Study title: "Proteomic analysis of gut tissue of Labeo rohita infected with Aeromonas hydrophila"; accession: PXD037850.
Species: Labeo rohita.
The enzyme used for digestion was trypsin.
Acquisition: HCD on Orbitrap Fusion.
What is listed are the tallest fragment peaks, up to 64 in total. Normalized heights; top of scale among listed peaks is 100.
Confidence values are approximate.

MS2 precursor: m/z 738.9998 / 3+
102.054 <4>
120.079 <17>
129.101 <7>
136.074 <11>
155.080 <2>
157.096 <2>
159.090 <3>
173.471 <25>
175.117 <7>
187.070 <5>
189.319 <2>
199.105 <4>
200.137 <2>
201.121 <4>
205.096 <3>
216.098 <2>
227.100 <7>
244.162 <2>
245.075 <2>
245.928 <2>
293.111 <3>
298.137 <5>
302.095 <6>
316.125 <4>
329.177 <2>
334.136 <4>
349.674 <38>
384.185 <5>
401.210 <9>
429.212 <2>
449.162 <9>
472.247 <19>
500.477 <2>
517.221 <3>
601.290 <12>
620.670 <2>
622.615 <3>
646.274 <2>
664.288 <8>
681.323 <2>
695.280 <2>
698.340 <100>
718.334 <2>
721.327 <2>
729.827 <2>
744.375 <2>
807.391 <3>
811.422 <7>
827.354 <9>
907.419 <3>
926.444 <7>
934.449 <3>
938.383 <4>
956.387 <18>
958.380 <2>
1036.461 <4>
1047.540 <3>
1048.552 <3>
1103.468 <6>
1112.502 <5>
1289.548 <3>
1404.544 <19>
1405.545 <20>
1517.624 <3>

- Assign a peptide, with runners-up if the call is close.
  KDDGTFYEFGEDIPEAPER 0.99

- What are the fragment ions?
  102.054 imm(E) | 120.079 imm(F) | 136.074 imm(Y) | 175.117 y1 | 187.070 int(GE) | 205.096 int(FG) | 227.100 b2-17 | 245.075 int(ED) | 293.111 int(YE) | 298.137 int(PEA) | 302.095 int(GED) | 316.125 int(EFG-18) | 334.136 int(EFG) | 349.674 y6^2+ | 384.185 y3-17 | 401.210 y3 | 449.162 int(FGED) | 472.247 y4 | 517.221 b5 | 601.290 y5 | 646.274 b6-18 | 664.288 b6 | 681.323 y6-17 | 698.340 y6 | 811.422 y7 | 827.354 b7 | 926.444 y8 | 938.383 b8-18 | 956.387 b8 | 1103.468 b9 | 1112.502 y10 | 1404.544 b12 | 1405.545 b12 iso1 | 1517.624 b13